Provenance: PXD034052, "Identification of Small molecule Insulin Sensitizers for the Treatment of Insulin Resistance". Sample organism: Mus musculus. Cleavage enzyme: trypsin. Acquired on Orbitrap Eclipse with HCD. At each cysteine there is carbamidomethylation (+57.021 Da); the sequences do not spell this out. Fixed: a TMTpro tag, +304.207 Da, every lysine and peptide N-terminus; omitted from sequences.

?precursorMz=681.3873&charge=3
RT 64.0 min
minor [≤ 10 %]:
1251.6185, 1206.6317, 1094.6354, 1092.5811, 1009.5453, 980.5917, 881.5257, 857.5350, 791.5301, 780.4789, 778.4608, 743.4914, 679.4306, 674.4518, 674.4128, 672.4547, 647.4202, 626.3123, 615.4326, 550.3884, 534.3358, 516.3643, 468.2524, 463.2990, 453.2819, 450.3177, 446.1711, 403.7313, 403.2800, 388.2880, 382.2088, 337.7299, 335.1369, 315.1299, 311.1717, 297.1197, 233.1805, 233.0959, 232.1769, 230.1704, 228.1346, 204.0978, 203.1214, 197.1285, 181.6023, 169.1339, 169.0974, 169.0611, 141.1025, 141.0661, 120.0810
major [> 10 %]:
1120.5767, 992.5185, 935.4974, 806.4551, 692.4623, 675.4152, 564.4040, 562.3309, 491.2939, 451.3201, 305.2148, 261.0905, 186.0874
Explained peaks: 451.32 (y1 +K), 564.40 (y2 +L), 692.46 (y3 +Q), 791.53 (y4 +V), 491.29 (b1 +W), 562.33 (b2 +A), 675.42 (b3 +L), 806.46 (b4 +M), 935.50 (b5 +E), 992.52 (b6 +G), 1120.58 (b7 +Q), 1251.62 (b8 +M), 674.45 (y3-H2O), 463.30 (a1), 534.34 (a2), 647.42 (a3), 778.46 (a4), 1092.58 (a7), 186.09 (internal GQ), 228.13 (internal VQ), 233.10 (internal ME-CO), 261.09 (internal ME), 297.12 (internal EGQ-H2O), 315.13 (internal EGQ), 446.17 (internal MEGQ), 305.21 (intact tag)
Interpretation: WALMEGQMVQLK [0.99]
Modified residues: only the fixed ones | Cleavages seen: 11 of 11 | Neutral mass: 2041.140 Da | Residues whose order the peaks leave open: none